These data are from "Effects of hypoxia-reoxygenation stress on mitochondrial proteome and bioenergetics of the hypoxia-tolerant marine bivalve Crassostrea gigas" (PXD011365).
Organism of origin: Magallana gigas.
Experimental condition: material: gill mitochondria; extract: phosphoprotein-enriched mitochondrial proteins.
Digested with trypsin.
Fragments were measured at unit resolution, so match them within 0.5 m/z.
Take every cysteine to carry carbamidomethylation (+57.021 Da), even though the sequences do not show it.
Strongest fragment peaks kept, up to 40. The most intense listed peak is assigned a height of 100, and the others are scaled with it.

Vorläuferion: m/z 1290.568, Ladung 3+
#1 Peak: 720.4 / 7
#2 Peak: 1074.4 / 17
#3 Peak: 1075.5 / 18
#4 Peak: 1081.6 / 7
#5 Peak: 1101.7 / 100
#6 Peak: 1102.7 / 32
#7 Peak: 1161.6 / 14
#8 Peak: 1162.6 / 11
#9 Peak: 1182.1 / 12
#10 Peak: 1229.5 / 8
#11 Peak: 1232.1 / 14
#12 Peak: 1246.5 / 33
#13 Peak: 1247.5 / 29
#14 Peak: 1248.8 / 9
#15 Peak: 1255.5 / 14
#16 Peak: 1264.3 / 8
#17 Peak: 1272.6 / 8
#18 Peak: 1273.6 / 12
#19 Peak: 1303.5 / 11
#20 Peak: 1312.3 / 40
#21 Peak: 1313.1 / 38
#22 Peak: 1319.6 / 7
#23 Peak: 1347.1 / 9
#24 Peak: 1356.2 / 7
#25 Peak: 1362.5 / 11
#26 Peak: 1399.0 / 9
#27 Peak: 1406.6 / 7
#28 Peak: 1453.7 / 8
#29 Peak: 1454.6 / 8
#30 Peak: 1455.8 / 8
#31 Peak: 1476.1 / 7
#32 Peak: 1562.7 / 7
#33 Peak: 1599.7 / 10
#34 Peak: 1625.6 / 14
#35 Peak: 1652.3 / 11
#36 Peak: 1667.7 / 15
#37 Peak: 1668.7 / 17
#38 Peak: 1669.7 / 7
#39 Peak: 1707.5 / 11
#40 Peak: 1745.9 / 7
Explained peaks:
* 1101.7 = y18++
* 1312.3 = y21++
* 1246.5 = b11
* 1247.5 = b11 isotope
* 1668.7 = b14 isotope
* 1074.4 = y9
* 1667.7 = b14
* 1625.6 = y27++
* 1232.1 = y20++
* 1161.6 = y10
* 1273.6 = y11-NH3
* 1162.6 = y10 isotope
* 1303.5 = y21-NH3++ or y21-H2O++
* 1599.7 = y13-NH3
* 1453.7 = y12
* 1229.5 = b11-NH3
* 1272.6 = y11-H2O
* 1454.6 = y12 isotope
* 1406.6 = b12
Top hit: IDDIYGDQNLVCTCPPMEMYYESPFVDELAQR at M+1 - 55%; else something unlisted - 45%
Measured neutral mass: 3868.682 Da (M+1 peak)